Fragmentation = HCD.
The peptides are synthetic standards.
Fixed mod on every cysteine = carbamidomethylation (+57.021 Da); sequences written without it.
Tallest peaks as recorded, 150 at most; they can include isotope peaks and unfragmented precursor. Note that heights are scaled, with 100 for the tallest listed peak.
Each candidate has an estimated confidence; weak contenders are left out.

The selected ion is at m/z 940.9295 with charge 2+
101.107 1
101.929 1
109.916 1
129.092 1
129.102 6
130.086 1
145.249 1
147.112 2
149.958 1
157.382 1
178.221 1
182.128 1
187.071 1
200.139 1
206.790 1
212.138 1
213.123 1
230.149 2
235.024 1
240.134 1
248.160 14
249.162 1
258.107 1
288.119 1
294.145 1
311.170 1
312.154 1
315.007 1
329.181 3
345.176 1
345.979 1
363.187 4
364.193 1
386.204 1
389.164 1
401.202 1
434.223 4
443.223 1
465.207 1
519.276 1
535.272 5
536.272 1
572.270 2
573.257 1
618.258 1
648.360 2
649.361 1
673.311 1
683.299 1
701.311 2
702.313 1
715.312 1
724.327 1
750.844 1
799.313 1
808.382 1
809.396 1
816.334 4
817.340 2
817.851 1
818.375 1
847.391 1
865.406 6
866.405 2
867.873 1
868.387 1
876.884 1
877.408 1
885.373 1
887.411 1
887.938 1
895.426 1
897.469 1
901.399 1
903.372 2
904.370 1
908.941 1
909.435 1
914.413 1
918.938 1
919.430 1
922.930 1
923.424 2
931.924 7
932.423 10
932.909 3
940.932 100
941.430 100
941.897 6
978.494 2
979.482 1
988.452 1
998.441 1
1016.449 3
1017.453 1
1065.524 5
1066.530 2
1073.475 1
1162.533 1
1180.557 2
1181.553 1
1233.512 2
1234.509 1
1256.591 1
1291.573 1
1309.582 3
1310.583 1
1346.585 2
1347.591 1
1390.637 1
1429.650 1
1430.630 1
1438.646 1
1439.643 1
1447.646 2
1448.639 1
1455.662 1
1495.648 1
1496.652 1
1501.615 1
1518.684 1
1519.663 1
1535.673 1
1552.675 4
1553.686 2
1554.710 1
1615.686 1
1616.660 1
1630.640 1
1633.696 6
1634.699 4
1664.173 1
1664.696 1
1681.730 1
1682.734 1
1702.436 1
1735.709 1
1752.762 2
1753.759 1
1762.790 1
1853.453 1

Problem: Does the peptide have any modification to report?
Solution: Nope.

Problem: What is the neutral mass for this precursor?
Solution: It comes to 1879.844 Da, via (m/z − 1.00728) × 2.

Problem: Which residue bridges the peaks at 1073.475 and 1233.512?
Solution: The distance between the peaks is 160.037, which fits the residue mass of cysteine (C) with carbamidomethylation, 160.031.

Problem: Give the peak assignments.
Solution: precursor(2+) (940.932), precursor(2+) M+1 (941.430), y(2) (248.160), precursor-NH3(2+) (932.423), precursor-H2O(2+) (931.924), y(8) (865.406), y(1)-H2O (129.102), b(16) (1633.696), y(5) (535.272), y(10) (1065.524), b(8) (816.334), b(16) M+1 (1634.699), y(4) (434.223), y(3) (363.187), y(15) (1552.675), b(10) (1016.449), b(3) (329.181), y(12) (1309.582), b(13) (1346.585), y(11) (1180.557), y(15) M+1 (1553.686), b(7) (701.311), b(12) (1233.512), y(6) (648.360), y(9) (978.494), b(14) (1447.646), y(1) (147.112), y(8) M+1 (866.405), y(10) M+1 (1066.530), y(2)-H2O (230.149), b(6) (572.270), b(8) M+1 (817.340), y(17) (1752.762), b(9) (903.372), b(2) (200.139), y(11) M+1 (1181.553), b(3)-H2O (311.170), b(11) (1073.475), y(16) (1681.730), y(17) M+1 (1753.759), b(15) (1518.684), b(10) M+1 (1017.453), y(7) (808.382), b(13) M+1 (1347.591), b(14) M+1 (1448.639), y(17)-NH3(2+) (868.387), b(12) M+1 (1234.509), y(12) M+1 (1310.583), y(14) (1495.648), y(17)(2+) (876.884), b(17)(2+) (867.873), b(10)-H2O (998.441), y(2) M+1 (249.162), y(17)-NH3 (1735.709), b(4) (386.204), b(5) (443.223), y(5) M+1 (536.272), y(13) (1438.646), y(8)-H2O (847.391), y(1)-NH3 (130.086), b(14)(2+) (724.327), a(10) (988.452), a(7) (673.311), y(3) M+1 (364.193), y(3)-H2O (345.176), y(12)-H2O (1291.573), y(14) M+1 (1496.652), b(7)-H2O (683.299), b(9)-H2O (885.373), y(11)-H2O (1162.533), b(14)-H2O(2+) (715.312), y(13) M+1 (1439.643), y(16) M+1 (1682.734), b(15)-H2O(2+) (750.844), y(16)-NH3 (1664.696), a(1) (101.107), internal TADT (389.164), y(6) M+1 (649.361), b(9) M+1 (904.370), b(2)-H2O (182.128), b(14)-NH3 (1430.630), b(8)-NH3 (799.313), b(3)-NH3 (312.154), internal AEG (258.107), internal LTAD (401.202), internal TAD (288.119), internal EG (187.071), b(14)-H2O (1429.650), b(16)-H2O (1615.686), b(16)-NH3 (1616.660), y(15)-NH3 (1535.673), b(7) M+1 (702.313)

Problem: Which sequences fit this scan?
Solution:
1) KAEGGEEDSLGCLTADTK [near certain]

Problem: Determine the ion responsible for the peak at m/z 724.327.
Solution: The annotation at m/z 724.327 is b(14)(2+), which stands for the first 14 residues (KAEGGEEDSLGCLT), charge 2+.

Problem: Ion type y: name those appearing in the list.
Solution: y1, y2, y3, y4, y5, y6, y7, y8, y9, y10, y11, y12, y13, y14, y15, y16 and y17.

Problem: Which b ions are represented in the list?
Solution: b2, b3, b4, b5, b6, b7, b8, b9, b10, b11, b12, b13, b14, b15, b16 and b17.